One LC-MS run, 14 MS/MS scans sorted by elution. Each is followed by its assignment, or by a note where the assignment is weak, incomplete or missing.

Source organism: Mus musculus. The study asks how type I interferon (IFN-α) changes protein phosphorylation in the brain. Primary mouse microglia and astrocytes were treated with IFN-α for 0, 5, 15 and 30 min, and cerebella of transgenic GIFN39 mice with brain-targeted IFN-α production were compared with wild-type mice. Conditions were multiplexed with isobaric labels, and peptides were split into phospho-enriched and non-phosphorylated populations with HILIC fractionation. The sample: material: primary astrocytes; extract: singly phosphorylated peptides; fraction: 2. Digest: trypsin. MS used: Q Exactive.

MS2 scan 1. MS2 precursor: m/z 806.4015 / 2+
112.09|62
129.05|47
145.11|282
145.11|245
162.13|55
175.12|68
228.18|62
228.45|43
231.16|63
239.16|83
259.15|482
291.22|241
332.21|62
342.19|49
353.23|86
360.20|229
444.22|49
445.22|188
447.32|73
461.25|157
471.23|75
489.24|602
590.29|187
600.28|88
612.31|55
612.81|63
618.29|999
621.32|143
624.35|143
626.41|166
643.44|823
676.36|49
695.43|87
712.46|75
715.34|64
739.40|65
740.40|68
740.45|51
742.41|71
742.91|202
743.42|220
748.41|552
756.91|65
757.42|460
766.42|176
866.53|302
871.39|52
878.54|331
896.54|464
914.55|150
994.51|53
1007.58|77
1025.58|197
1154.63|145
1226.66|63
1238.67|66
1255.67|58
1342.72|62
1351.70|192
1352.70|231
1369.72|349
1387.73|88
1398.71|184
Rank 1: [iTRAQ4plex]-NTEEPSS[Phospho]PVRK[iTRAQ4plex] 95%
Mass error: -1.5 ppm | Share of listed intensity explained: 57% | Bonds covered: 8 of 10 | Protein: Zinc finger CCCH domain-containing protein 13 (Zc3h13, E9Q784) | Position in protein: 104-114 | Neutral mass: 1610.788 Da
Matched peaks:
imm R-NH3	112.09
whole tag	145.11
a1	231.16
b1	259.15
y1	291.22
a2	332.21
b2-H2O	342.19
PVR internal	353.23
b2	360.20
y2	447.32
a3	461.25
b3-H2O	471.23
b3	489.24
a4	590.29
b4-H2O	600.28
b10-H3PO4²⁺	612.31
b10-H3PO4²⁺ 13C	612.81
b4	618.29
y4-NH3	626.41
y4	643.44
y5-H3PO4	712.46
b5	715.34
parent-H3PO4²⁺	757.42
b7-H3PO4	871.39
y7-H3PO4	896.54
y7	994.51
y8-H3PO4	1025.58
y9-H3PO4	1154.63
y10-H3PO4	1255.67

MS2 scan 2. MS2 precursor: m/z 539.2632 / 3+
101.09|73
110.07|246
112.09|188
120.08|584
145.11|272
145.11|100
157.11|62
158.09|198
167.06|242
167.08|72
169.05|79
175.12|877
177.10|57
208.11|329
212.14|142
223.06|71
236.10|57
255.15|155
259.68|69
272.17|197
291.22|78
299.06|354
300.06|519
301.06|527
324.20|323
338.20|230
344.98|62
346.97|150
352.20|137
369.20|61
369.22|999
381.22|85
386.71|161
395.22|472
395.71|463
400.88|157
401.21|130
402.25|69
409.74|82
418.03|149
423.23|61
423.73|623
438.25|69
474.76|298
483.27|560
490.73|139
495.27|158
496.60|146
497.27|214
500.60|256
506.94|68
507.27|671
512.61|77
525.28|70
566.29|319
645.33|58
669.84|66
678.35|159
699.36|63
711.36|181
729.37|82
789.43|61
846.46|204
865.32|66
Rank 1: [iTRAQ4plex]-EK[iTRAQ4plex]ENGFSS[Phospho]PPR 95%
Mass error: +1.9 ppm | Share of listed intensity explained: 42% | Bonds covered: 7 of 10 | Protein: DNA topoisomerase 1 (Top1, Q04750) | Position in protein: 107-117 | Neutral mass: 1614.768 Da
Matched peaks:
imm R-NH3	112.09
imm F	120.08
whole tag	145.11
y1-H2O	157.11
y1-NH3	158.09
y1	175.12
y2-NH3	255.15
y2	272.17
b3²⁺	338.20
y3-NH3	352.20
y3	369.22
b4-NH3²⁺	386.71
b4²⁺	395.22
b5²⁺	423.73
y4-H3PO4	438.25
b6²⁺	497.27
y5-H3PO4	525.28
y7-H3PO4	729.37
b4	789.43
b5	846.46

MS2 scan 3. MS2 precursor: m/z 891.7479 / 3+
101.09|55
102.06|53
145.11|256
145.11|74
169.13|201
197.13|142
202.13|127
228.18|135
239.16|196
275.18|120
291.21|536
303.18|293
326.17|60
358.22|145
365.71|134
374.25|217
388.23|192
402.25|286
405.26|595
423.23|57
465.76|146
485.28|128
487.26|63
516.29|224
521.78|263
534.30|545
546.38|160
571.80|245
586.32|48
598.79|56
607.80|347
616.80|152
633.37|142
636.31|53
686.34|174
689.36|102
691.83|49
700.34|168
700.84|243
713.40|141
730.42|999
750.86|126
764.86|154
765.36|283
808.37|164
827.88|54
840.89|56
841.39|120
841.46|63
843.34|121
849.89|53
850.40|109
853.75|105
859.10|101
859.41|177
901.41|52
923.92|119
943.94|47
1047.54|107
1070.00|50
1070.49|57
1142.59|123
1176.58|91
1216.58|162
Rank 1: [iTRAQ4plex]-GTVTGERQS[Phospho]GDGQESTEPVENK[iTRAQ4plex] 99%
Mass error: +1.8 ppm | Share of listed intensity explained: 71% | Bonds covered: 13 of 21 | Protein: Protein CASC3 (Casc3, Q8K3W3) | Position in protein: 137-158 | Neutral mass: 2672.222 Da
Matched peaks:
imm E	102.06
whole tag	145.11
PV-CO internal	169.13
PV internal	197.13
b1	202.13
a2	275.18
y1	291.21
b2	303.18
EPV internal	326.17
y5²⁺	365.71
a3	374.25
y2-NH3	388.23
b3	402.25
y2	405.26
b7²⁺	423.23
b4-H2O	485.28
b8²⁺	487.26
y3-H2O	516.29
b9-H3PO4²⁺	521.78
y3	534.30
b11-H3PO4²⁺	607.80
y4	633.37
b12-H3PO4²⁺	636.31
b6	689.36
b13-H3PO4²⁺	700.34
b13-H3PO4²⁺ 13C	700.84
y5-NH3	713.40
y5	730.42
b14-H3PO4²⁺	764.86
b14-H3PO4²⁺ 13C	765.36
b15-H3PO4²⁺	808.37
y6-H2O	841.46
parent-H3PO4³⁺	859.10
y16-H3PO4²⁺	943.94
y8	1047.54
y9	1176.58

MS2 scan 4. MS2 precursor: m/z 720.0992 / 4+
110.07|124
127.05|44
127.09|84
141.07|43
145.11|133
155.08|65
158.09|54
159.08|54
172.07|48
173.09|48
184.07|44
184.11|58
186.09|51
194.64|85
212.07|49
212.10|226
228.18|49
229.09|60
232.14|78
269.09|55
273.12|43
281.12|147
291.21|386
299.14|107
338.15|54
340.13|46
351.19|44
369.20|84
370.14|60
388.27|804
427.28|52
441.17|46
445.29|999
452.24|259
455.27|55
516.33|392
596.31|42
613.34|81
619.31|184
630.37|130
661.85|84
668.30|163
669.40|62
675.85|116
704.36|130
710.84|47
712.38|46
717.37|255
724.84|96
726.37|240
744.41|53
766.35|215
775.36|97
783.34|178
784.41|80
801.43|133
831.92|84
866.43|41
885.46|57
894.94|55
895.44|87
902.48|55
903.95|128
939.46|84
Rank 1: [iTRAQ4plex]-SHT[Phospho]SEDARLNITPNSGATGNNAGPK[iTRAQ4plex] 60%; or [iTRAQ4plex]-SHTS[Phospho]EDARLNITPNSGATGNNAGPK[iTRAQ4plex] 40%
Positional isomers that this scan does not fully resolve.
Protein: Protein NDRG1 (Ndrg1, Q62433) | Position in protein: 364-388 | Neutral mass: 2876.368 Da
Matched peaks, assuming the first:
imm H	110.07
GP-CO internal	127.09
TG-H2O internal	141.07
whole tag	145.11
GP internal	155.08
NA-CO internal	158.09
TG internal	159.08
GN internal	172.07
AT internal	173.09
PN-CO internal	184.11
NA internal	186.09
y2²⁺	194.64
PN internal	212.10
NN internal	229.09
b1	232.14
TGN internal	273.12
PNS-H2O internal	281.12
y1	291.21
PNS internal	299.14
b2-H2O	351.19
b2	369.20
y2	388.27
y3-H2O	427.28
y3	445.29
b3-H3PO4	452.24
ARLN internal	455.27
y4	516.33
y5-NH3	613.34
b10-H3PO4²⁺	619.31
y5	630.37
b10²⁺	668.30
b11-H3PO4²⁺	675.85
b11²⁺	724.84
b12-H3PO4²⁺	726.37
y6	744.41
b12-H2O²⁺	766.35
b12²⁺	775.36
b6-H3PO4	783.34
y7-NH3	784.41
y7	801.43
b14-H3PO4²⁺	831.92
y8	902.48
b16-H3PO4²⁺	903.95
b17-H3PO4²⁺	939.46

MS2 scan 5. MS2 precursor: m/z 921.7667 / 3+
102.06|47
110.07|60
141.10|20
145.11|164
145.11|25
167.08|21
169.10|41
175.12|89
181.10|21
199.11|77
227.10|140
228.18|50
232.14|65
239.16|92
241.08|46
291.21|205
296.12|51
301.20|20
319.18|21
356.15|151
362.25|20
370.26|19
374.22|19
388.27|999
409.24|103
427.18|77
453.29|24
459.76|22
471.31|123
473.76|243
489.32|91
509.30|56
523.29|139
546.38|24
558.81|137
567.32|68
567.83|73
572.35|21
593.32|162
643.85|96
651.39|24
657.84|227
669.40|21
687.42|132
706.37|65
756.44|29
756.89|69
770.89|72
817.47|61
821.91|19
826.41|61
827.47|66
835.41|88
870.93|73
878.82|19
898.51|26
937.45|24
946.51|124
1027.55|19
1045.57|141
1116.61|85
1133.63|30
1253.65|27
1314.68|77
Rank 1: [iTRAQ4plex]-SSPK[iTRAQ4plex]EEVAS[Phospho]EPEEAAS[Phospho]PTTPK[iTRAQ4plex] 98%
Mass error: +4.2 ppm | Share of listed intensity explained: 78% | Bonds covered: 10 of 20 | Protein: Nucleolar protein 56 (Nop56, Q9D6Z1) | Position in protein: 528-548 | Neutral mass: 2762.278 Da
Matched peaks:
imm E	102.06
whole tag	145.11
PT-H2O internal	181.10
PT internal	199.11
EP internal	227.10
b1	232.14
y1	291.21
b2	319.18
EPE internal	356.15
y2-H2O	370.26
y2	388.27
b5²⁺	409.24
PEEA internal	427.18
y3-H2O	471.31
b6²⁺	473.76
y3	489.32
b7²⁺	523.29
b8²⁺	558.81
y4-H2O	572.35
b9-H3PO4²⁺	593.32
b10-H3PO4²⁺	657.84
y5-H2O	669.40
y5	687.42
b11-H3PO4²⁺	706.37
y6-H3PO4	756.44
b12-H3PO4²⁺	770.89
b5	817.47
y7-H3PO4	827.47
b13-H3PO4²⁺	835.41
b14-H3PO4²⁺	870.93
y8-H3PO4	898.51
b6	946.51
b7	1045.57
b8	1116.61
y11-H3PO4	1253.65
b10-H3PO4	1314.68

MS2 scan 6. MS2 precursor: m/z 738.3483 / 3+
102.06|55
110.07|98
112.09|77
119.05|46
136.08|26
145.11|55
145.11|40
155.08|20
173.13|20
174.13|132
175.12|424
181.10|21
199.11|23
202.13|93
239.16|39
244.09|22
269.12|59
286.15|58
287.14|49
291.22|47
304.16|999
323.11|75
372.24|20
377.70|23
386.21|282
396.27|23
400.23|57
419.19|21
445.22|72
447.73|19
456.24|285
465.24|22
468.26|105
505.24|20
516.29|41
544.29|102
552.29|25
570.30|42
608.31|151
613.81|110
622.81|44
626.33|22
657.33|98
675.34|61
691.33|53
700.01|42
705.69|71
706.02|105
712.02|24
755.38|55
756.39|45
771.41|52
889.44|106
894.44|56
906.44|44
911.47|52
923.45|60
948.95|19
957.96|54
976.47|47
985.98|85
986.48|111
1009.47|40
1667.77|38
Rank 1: [iTRAQ4plex]-GPTSTSVDSIDGT[Phospho]PVRDER 98%
Mass error: +4.5 ppm | Share of listed intensity explained: 68% | Bonds covered: 9 of 18 | Protein: Regulation of nuclear pre-mRNA domain-containing protein 2 (Rprd2, Q6NXI6) | Position in protein: 730-748 | Neutral mass: 2212.023 Da
Matched peaks:
imm E	102.06
imm R-NH3	112.09
whole tag	145.11
a1	174.13
y1	175.12
PT-H2O internal	181.10
PT internal	199.11
b1	202.13
y2-H2O	286.15
y2-NH3	287.14
y2	304.16
a3	372.24
y6-NH3²⁺	377.70
y6²⁺	386.21
b3	400.23
y3	419.19
y8-H3PO4²⁺	456.24
PVRD internal	468.26
b5-H2O	570.30
y11-H3PO4²⁺	613.81
b6-H2O	657.33
b6	675.34
parent-H3PO4³⁺	705.69
parent-H3PO4³⁺ 13C	706.02
b7-H2O	756.39
y6	771.41
b8	889.44
b17-H3PO4²⁺	906.44
y8-H3PO4	911.47
b9	976.47

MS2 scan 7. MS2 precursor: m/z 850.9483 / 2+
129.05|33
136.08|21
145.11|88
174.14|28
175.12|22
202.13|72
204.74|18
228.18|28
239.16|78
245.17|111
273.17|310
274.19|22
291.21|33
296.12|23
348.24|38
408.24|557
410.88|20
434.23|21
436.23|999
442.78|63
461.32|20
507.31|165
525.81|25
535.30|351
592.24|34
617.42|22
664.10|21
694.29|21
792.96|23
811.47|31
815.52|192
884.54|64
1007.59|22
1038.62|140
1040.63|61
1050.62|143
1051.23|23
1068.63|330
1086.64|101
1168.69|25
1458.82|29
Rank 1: [iTRAQ4plex]-GAYVPSS[Phospho]PTRLGK[iTRAQ4plex] 98%
Mass error: -4.8 ppm | Share of listed intensity explained: 79% | Bonds covered: 9 of 12 | Protein: WD repeat domain phosphoinositide-interacting protein 2 (Wipi2, Q80W47) | Position in protein: 389-401 | Neutral mass: 1699.882 Da
Matched peaks:
imm Y	136.08
whole tag	145.11
a1	174.14
b1	202.13
a2	245.17
b2	273.17
y1-NH3	274.19
y1	291.21
y2	348.24
a3	408.24
b3	436.23
y7-H3PO4²⁺	442.78
y3	461.32
a4	507.31
b4	535.30
y4	617.42
y6	815.52
y7-H3PO4	884.54
y9-H3PO4	1068.63

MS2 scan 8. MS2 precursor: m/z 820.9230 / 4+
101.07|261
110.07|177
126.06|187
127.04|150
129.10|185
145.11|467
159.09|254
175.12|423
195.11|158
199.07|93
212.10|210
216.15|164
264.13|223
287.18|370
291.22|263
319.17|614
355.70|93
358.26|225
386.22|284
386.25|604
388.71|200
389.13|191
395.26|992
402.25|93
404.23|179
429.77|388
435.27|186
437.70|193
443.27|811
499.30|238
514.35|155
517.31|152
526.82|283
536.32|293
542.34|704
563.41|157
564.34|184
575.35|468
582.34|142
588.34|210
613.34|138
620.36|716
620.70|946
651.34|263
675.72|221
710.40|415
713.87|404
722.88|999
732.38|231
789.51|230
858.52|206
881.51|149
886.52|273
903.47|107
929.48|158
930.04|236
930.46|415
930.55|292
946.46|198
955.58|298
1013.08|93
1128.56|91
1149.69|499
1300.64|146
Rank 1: [iTRAQ4plex]-AAVGVTGNDITT[Phospho]PPNK[iTRAQ4plex]EPPPS[Phospho]PEK[iTRAQ4plex]K[iTRAQ4plex] 75%; or [iTRAQ4plex]-AAVGVTGNDIT[Phospho]TPPNK[iTRAQ4plex]EPPPS[Phospho]PEK[iTRAQ4plex]K[iTRAQ4plex] 20%
Positional isomers that this scan does not fully resolve.
Protein: Microtubule-associated protein 4 (Map4, P27546) | Position in protein: 647-671 | Neutral mass: 3279.663 Da
Matched peaks, assuming the first:
whole tag	145.11
b1	216.15
b2	287.18
y1	291.22
a3	358.26
b3	386.25
y4²⁺	395.26
y5-H3PO4²⁺	429.77
b4	443.27
K[iTRAQ4plex]EP internal	499.30
a5	514.35
y7-H3PO4²⁺	526.82
b5	542.34
y2	563.41
y8-H3PO4²⁺	575.35
PNK[iTRAQ4plex]E internal	613.34
PPNK[iTRAQ4plex]E internal	710.40
y4	789.51
y5-H3PO4	858.52
y12-H3PO4²⁺	881.51
b9	929.48
y13-H3PO4²⁺	930.04
y6-H3PO4	955.58
y8-H3PO4	1149.69

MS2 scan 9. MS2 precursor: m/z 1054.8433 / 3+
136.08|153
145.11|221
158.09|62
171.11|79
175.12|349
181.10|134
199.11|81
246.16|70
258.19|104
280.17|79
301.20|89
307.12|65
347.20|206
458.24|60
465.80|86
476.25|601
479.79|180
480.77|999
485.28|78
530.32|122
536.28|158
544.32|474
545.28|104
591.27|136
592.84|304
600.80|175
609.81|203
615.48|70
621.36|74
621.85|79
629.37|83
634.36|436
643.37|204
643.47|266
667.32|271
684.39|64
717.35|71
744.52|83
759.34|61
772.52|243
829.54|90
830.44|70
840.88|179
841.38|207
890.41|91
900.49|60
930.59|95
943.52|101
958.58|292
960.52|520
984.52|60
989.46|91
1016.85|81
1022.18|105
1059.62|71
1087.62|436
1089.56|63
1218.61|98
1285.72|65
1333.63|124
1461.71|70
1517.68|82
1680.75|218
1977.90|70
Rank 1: [iTRAQ4plex]-LLK[iTRAQ4plex]EGEEPTVYS[Phospho]DDEEPK[iTRAQ4plex]DETAR 99%
Mass error: +2.0 ppm | Share of listed intensity explained: 88% | Bonds covered: 17 of 22 | Protein: Membrane-associated progesterone receptor component 1 (Pgrmc1, O55022) | Position in protein: 170-192 | Neutral mass: 3161.508 Da
Matched peaks:
imm Y	136.08
whole tag	145.11
y1-NH3	158.09
PT-CO internal	171.11
y1	175.12
PT-H2O internal	181.10
PT internal	199.11
y2	246.16
b1	258.19
y3	347.20
y4-H2O	458.24
y4	476.25
b6²⁺	479.79
y7²⁺	480.77
PK[iTRAQ4plex]D internal	485.28
y8-H2O²⁺	536.28
b7²⁺	544.32
y8²⁺	545.28
y5	591.27
b8²⁺	592.84
y9-H2O²⁺	600.80
y9²⁺	609.81
a3	615.48
b9-H2O²⁺	634.36
b9²⁺	643.37
b3	643.47
y10²⁺	667.32
a4	744.52
y12-H3PO4²⁺	759.34
b4	772.52
b5	829.54
y13-H3PO4²⁺	840.88
y13-H3PO4²⁺ 13C	841.38
y14-H3PO4²⁺	890.41
a6	930.59
b6	958.58
y7	960.52
y16-H3PO4²⁺	989.46
parent-H3PO4³⁺	1022.18
a7	1059.62
b7	1087.62
y8	1089.56
y9	1218.61
b9	1285.72
y10	1333.63
y12-H3PO4	1517.68
y13-H3PO4	1680.75
y16-H3PO4	1977.90

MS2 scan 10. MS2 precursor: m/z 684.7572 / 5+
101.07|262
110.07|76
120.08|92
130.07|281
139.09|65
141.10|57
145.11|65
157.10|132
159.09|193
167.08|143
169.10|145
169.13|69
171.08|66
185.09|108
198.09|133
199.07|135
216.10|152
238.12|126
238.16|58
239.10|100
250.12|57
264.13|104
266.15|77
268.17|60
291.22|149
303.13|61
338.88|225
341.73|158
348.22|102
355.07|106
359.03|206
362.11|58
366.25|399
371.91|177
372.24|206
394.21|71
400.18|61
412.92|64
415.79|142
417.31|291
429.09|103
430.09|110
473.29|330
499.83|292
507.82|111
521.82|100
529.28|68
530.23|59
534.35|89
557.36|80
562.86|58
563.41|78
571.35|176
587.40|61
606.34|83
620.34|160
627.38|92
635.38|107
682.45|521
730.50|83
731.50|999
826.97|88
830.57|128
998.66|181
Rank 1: [iTRAQ4plex]-K[iTRAQ4plex]PPAPPS[Phospho]PVQSQSPSTNWS[Phospho]PAVPAK[iTRAQ4plex]K[iTRAQ4plex] 98%
Mass error: -1.2 ppm | Share of listed intensity explained: 66% | Bonds covered: 8 of 25 | Protein: Serine/arginine repetitive matrix protein 1 (Srrm1, Q52KI8) | Position in protein: 804-829 | Neutral mass: 3418.750 Da
Matched peaks:
imm Q	101.07
PA-CO internal	141.10
whole tag	145.11
SP-CO internal	157.10
imm W	159.09
SP-H2O internal	167.08
PA internal	169.10
SP internal	185.09
QS-H2O internal	198.09
QS internal	216.10
PPA internal	266.15
PAV internal	268.17
y1	291.22
SQS internal	303.13
b4²⁺	341.73
PPS[Phospho] internal	362.11
y4²⁺	366.25
SQSP internal	400.18
y5²⁺	415.79
b1	417.31
b7-H3PO4²⁺	473.29
y7²⁺	499.83
b8-H3PO4²⁺	521.82
y8-H3PO4²⁺	534.35
y2	563.41
b9-H3PO4²⁺	571.35
b9²⁺	620.34
y9-H3PO4²⁺	627.38
b10-H3PO4²⁺	635.38
b4	682.45
y4	731.50
y13-H3PO4²⁺	826.97
y5	830.57
y7	998.66

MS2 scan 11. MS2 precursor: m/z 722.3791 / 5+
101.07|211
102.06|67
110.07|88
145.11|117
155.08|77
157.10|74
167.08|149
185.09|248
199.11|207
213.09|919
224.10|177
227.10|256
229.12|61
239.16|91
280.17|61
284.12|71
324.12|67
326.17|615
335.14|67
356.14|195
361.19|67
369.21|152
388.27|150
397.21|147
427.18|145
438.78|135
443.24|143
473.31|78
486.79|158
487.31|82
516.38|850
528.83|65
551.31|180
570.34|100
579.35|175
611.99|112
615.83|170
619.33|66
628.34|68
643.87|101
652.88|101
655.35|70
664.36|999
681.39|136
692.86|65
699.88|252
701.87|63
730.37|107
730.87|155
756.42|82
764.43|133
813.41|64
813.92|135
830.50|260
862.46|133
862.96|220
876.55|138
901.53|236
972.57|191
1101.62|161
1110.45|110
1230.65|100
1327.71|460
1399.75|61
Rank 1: [iTRAQ4plex]-VK[iTRAQ4plex]PPPS[Phospho]PTTEGPSLQPDLAPEEAAGTQRPK[iTRAQ4plex] 99%
Mass error: -1.9 ppm | Share of listed intensity explained: 83% | Bonds covered: 13 of 29 | Protein: PALM2-AKAP2 fusion protein (Pakap, O54931) | Position in protein: 990-1019 | Neutral mass: 3606.859 Da
Matched peaks:
imm Q	101.07
imm E	102.06
whole tag	145.11
GP internal	155.08
PS-CO internal	157.10
PS-H2O internal	167.08
PS internal	185.09
PT internal	199.11
PD internal	213.09
PE internal	227.10
DL internal	229.12
EGP internal	284.12
PDL internal	326.17
PEE internal	356.14
y2	388.27
PDLA internal	397.21
APEE internal	427.18
b6-H3PO4²⁺	438.78
y11³⁺	443.24
y8²⁺	486.79
b7-H3PO4²⁺	487.31
b2	516.38
y9²⁺	551.31
y10²⁺	615.83
b9-H2O²⁺	628.34
b10-H3PO4²⁺	652.88
y11-H2O²⁺	655.35
y11²⁺	664.36
b11-H3PO4²⁺	681.39
b10-H2O²⁺	692.86
y12²⁺	699.88
b10²⁺	701.87
b11²⁺	730.37
b11²⁺ 13C	730.87
y13²⁺	756.42
b13-H2O²⁺	813.41
y6	830.50
y15²⁺	862.46
y15²⁺ 13C	862.96
b6-H3PO4	876.55
y7	901.53
y8	972.57
y9	1101.62
y10	1230.65
y11	1327.71

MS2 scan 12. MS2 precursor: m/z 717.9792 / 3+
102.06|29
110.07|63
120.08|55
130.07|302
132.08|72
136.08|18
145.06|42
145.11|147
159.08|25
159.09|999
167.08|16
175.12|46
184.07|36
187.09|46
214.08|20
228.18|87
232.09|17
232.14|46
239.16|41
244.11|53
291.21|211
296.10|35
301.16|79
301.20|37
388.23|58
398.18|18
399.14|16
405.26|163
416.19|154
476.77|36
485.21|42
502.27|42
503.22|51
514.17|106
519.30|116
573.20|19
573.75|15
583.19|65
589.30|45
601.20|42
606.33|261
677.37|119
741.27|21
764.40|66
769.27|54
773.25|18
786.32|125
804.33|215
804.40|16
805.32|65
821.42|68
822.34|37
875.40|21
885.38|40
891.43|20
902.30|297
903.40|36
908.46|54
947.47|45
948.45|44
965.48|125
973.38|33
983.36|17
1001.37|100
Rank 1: [iTRAQ4plex]-SS[Phospho]DSWDVWGSGSASNNK[iTRAQ4plex] 95%
Mass error: +0.4 ppm | Share of listed intensity explained: 75% | Bonds covered: 15 of 16 | Protein: ADP-ribosylation factor GTPase-activating protein 1 (Arfgap1, Q9EPJ9) | Position in protein: 359-375 | Neutral mass: 2150.916 Da
Matched peaks:
GS internal	145.06
whole tag	145.11
SA internal	159.08
imm W	159.09
SGS-H2O internal	214.08
SGS internal	232.09
b1	232.14
WG internal	244.11
y1	291.21
b2-H3PO4	301.16
y2-NH3	388.23
b2	399.14
y2	405.26
b3-H3PO4	416.19
y3-NH3	502.27
b4-H3PO4	503.22
b3	514.17
y3	519.30
b4-H2O	583.19
y4-NH3	589.30
b4	601.20
y4	606.33
y5	677.37
y6	764.40
b5-H2O	769.27
b6-H3PO4	804.33
y7-NH3	804.40
y7	821.42
y8-NH3	891.43
b6	902.30
b7-H3PO4	903.40
y8	908.46
y9-H2O	947.47
y9-NH3	948.45
y9	965.48
a7	973.38
b7-H2O	983.36
b7	1001.37

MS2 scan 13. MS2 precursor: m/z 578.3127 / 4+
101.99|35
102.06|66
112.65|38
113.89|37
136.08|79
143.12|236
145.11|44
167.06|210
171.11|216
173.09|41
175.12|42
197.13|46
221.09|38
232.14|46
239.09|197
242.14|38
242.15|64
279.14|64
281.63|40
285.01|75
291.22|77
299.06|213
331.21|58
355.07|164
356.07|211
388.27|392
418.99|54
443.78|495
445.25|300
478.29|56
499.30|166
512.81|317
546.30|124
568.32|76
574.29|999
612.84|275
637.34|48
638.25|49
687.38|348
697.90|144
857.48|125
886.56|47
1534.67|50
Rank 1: [iTRAQ4plex]-SVNEILGLAESS[Phospho]PK[iTRAQ4plex]EPK[iTRAQ4plex] 95%
Mass error: -1.2 ppm | Share of listed intensity explained: 60% | Bonds covered: 9 of 16 | Protein: Caspase activity and apoptosis inhibitor 1 (Caap1, Q8VDY9) | Position in protein: 296-312 | Neutral mass: 2309.222 Da
Matched peaks:
imm E	102.06
LG-CO internal	143.12
whole tag	145.11
LG internal	171.11
b1	232.14
GLA internal	242.15
y1	291.22
b2	331.21
y2	388.27
y5²⁺	443.78
b3	445.25
y6-H3PO4²⁺	478.29
y3-H2O	499.30
a4	546.30
b4	574.29
b5	687.38
b7	857.48
y5	886.56

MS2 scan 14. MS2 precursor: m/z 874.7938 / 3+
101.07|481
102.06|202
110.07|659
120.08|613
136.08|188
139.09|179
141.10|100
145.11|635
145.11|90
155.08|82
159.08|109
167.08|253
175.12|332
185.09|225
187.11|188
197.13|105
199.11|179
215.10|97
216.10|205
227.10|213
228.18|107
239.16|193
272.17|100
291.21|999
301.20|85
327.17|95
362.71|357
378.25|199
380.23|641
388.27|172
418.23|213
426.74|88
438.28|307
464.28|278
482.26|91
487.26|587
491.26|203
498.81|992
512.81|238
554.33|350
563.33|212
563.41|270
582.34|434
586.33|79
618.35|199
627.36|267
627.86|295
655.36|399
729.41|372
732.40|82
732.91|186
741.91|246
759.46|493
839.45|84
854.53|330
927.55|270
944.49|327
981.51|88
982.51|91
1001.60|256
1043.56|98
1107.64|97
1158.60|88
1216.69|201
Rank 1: [iTRAQ4plex]-K[iTRAQ4plex]LGGDVS[Phospho]PTQIDVSQFGSFK[iTRAQ4plex] 99%
Mass error: +4.9 ppm | Share of listed intensity explained: 43% | Bonds covered: 8 of 19 | Protein: Microtubule-associated protein 1B (Map1b, P14873) | Position in protein: 1491-1510 | Neutral mass: 2621.360 Da
Matched peaks:
imm Q	101.07
imm F	120.08
whole tag	145.11
y1	291.21
PTQ internal	327.17
b5²⁺	380.23
y2	438.28
b7-H3PO4²⁺	464.28
b8-H3PO4²⁺	512.81
b9-H3PO4²⁺	563.33
y4	582.34
b10-H3PO4²⁺	627.36
b10-H3PO4²⁺ 13C	627.86
y5	729.41
b5	759.46
y6-H2O	839.45
b7-H3PO4	927.55
y7	944.49
y8	1043.56
y9	1158.60